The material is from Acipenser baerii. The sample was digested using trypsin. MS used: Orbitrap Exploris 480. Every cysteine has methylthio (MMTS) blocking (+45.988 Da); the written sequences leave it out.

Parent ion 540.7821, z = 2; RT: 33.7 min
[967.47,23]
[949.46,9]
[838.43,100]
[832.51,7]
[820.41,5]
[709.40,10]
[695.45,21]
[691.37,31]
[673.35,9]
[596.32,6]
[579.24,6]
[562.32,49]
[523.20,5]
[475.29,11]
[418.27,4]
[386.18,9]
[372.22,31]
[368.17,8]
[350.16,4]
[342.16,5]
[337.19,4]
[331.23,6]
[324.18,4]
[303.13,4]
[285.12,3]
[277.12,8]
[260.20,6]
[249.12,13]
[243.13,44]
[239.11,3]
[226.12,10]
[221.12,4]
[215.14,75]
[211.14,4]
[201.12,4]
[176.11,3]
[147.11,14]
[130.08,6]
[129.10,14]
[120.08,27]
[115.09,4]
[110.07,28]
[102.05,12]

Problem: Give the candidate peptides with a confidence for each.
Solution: {"LEFESGSALK": "99%"}

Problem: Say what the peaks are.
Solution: 102.05 = Imm-E | 120.08 = Imm-F | 129.10 = y1-H2O | 147.11 = y1 | 215.14 = a2 | 243.13 = b2 | 249.12 = internal EF-CO | 260.20 = y2 | 277.12 = internal EF | 303.13 = internal SGSA | 331.23 = y3 | 418.27 = y4 | 475.29 = y5 | 562.32 = y6 | 673.35 = y7-H2O | 691.37 = y7 | 820.41 = y8-H2O | 838.43 = y8 | 949.46 = y9-H2O | 967.47 = y9

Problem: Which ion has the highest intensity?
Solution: Peak m/z 838.43 -> y8: the last 8 residues (FESGSALK), charge 1+.